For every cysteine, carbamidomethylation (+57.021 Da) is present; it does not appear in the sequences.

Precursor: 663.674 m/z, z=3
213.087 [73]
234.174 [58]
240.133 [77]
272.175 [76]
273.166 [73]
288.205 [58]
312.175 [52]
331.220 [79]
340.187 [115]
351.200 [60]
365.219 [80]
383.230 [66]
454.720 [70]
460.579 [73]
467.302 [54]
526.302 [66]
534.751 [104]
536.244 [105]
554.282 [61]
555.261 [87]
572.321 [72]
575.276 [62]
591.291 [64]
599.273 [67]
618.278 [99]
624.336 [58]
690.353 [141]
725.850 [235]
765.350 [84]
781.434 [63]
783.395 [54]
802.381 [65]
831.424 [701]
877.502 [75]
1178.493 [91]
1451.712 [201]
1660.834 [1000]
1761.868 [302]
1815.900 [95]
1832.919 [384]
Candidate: GVATPIAALTADAFDEDRR
Confidence: good, 90%
Calculated mass: 1987.9963 Da | Cleavages seen: 6 of 18 | Order not fixed by the main ion series: G1-V2, P5-I6, A7-D12, A13-D17
Peak labels:
331.220 → y2
383.230 → internal ATPI
454.720 → y7^2
725.850 → y13^2
877.502 → b10-H2O
1178.493 → y10-NH3
1660.834 → y15
1761.868 → y16
1815.900 → y17-NH3
1832.919 → y17

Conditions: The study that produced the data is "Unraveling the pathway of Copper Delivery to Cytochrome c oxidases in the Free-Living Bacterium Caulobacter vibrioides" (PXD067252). Sampled organism(s): Caulobacter vibrioides NA1000. Sample details: strain: NA1000; material: whole cells. Digestion protease: trypsin. The mass spectrometer used for acquisition was timsTOF Pro.